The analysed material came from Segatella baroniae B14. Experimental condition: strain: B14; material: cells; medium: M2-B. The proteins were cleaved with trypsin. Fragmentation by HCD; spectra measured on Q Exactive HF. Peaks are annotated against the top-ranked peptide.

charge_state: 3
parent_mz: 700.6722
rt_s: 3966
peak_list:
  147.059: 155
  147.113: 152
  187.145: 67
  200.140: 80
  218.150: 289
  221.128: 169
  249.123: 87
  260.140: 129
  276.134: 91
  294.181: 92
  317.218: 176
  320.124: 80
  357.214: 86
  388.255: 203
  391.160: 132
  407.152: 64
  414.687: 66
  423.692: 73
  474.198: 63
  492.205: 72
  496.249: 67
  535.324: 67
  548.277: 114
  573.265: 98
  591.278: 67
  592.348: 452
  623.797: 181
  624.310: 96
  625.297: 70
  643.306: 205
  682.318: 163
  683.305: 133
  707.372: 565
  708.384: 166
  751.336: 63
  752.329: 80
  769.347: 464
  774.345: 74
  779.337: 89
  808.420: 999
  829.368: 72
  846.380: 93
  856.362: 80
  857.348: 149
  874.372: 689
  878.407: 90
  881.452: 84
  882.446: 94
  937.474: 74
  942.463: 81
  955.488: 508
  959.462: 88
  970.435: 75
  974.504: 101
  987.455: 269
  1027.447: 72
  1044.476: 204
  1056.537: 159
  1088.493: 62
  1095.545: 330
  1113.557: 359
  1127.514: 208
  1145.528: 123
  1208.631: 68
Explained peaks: y(1) (147.11) | y(2)-H2O (200.14) | y(2) (218.15) | int. TF-CO (221.13) | int. TF (249.12) | int. GFA (276.13) | y(3) (317.22) | int. DGF (320.12) | b(3) (357.21) | y(4) (388.26) | int. DGFA (391.16) | y(5) (535.32) | y(11)-H2O^2+ (548.28) | b(11)^2+ (573.27) | y(6) (592.35) | b(6)-H2O (625.30) | b(6) (643.31) | b(7)-H2O (682.32) | b(7)-NH3 (683.31) | y(7) (707.37) | b(15)-H2O^2+ (774.35) | y(8) (808.42) | a(8) (846.38) | b(8)-H2O (856.36) | b(8)-NH3 (857.35) | b(8) (874.37) | y(9)-H2O (937.47) | y(9) (955.49) | a(9) (959.46) | b(9)-NH3 (970.44) | b(9) (987.46) | b(10)-NH3 (1027.45) | b(10) (1044.48) | y(10) (1056.54) | y(11)-H2O (1095.55) | y(11) (1113.56) | b(11)-H2O (1127.51) | b(11) (1145.53) | y(12)-H2O (1208.63)
What it could be: {"KLDNGDGC[Propionamide]LGTFTDGFAVAK": 0.75}
Observed mass: 2098.995 Da